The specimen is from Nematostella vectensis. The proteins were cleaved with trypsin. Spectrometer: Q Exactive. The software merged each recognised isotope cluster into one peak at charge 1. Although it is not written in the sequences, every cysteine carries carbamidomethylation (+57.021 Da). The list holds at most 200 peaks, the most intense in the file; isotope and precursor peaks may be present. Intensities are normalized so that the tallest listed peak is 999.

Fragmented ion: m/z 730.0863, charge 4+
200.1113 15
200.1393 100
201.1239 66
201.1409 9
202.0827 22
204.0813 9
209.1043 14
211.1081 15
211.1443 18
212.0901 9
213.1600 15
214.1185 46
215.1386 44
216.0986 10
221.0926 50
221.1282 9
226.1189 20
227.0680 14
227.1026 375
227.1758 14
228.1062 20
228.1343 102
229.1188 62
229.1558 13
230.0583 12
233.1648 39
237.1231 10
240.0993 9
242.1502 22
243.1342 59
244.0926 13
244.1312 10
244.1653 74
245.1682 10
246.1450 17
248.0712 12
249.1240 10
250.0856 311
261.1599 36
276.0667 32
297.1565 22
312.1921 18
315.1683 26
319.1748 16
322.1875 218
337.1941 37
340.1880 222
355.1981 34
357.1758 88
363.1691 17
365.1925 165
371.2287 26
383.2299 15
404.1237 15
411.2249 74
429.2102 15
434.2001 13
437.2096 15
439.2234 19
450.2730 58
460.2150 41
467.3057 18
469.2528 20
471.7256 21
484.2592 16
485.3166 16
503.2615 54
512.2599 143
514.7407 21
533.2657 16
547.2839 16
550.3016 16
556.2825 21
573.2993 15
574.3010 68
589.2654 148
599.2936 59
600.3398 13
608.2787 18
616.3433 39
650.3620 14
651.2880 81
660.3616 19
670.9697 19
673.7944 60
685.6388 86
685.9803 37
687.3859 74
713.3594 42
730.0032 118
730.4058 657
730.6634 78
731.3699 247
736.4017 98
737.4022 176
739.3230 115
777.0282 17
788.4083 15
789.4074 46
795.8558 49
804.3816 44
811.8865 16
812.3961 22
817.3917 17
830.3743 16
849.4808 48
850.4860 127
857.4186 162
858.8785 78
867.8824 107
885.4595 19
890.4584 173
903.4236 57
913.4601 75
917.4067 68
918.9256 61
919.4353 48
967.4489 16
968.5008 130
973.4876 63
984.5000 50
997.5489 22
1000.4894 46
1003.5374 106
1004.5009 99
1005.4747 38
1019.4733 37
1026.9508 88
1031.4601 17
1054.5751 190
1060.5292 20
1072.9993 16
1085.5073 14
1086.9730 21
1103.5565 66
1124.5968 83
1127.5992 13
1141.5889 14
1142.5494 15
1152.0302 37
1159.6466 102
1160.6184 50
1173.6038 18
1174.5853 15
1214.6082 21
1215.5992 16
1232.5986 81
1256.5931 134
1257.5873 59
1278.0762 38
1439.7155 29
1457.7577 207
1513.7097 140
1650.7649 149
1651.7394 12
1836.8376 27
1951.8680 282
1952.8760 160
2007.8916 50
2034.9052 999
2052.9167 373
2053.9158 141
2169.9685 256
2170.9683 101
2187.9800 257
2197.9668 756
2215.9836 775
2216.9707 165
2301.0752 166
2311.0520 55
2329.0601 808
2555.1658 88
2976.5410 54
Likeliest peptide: SRTDISSGHSIDWAHWDTYIPELAC 0.99
Formula: C128H185N35O42S; Theoretical neutral mass: 2916.3137 Da; Mass error: +0.8 ppm; Matched intensity: 52%; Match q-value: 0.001; Protein: Uncharacterized protein (NEMVEDRAFT_v1g243529, A7S8B2); Location: 231-255; Peptide ends: one end was not made by the enzyme; Order not shown by the fragments: S1-D4, S6-G8, H9-S10, I11-D12, W13-A14, P21-E22, A24-C25
Peak labels: 250.0856 is y2+ +AC | 363.1691 is y3+ +L | 589.2654 is y5+ +PE | 460.2150 is b4+ | 573.2993 is b5+ +I | 804.3816 is b8+ +SSG | 514.7407 is b10++ +HS | 1256.5931 is b12+ +ID | 1513.7097 is b14+ +WA | 1650.7649 is b15+ +H | 1836.8376 is b16+ +W | 918.9256 is b16++ | 1951.8680 is b17+ +D | 651.2880 is b17+++ | 2052.9167 is b18+ +T | 1026.9508 is b18++ | 2215.9836 is b19+ +Y | 739.3230 is b19+++ | 2329.0601 is b20+ +I | 777.0282 is b20+++ | 2555.1658 is b22+ +PE | 1278.0762 is b22++ | 2034.9052 is b18-H2O+ | 2197.9668 is b19-H2O+ | 2311.0520 is b20-H2O+ | 2187.9800 is a19+ | 2301.0752 is a20+ | 201.1239 is internal IS | 209.1043 is internal AH | 211.1443 is internal IP | 215.1386 is internal EL-CO | 227.1026 is internal PE | 229.1188 is internal DI | 243.1342 is internal EL | 340.1880 is internal IPE | 411.2249 is internal PELA | 228.1062 is internal PE 13C | 919.4353 is b16++ 13C | 1257.5873 is b12+ 13C | 1952.8760 is b17+ 13C | 2053.9158 is b18+ 13C | 2216.9707 is b19+ 13C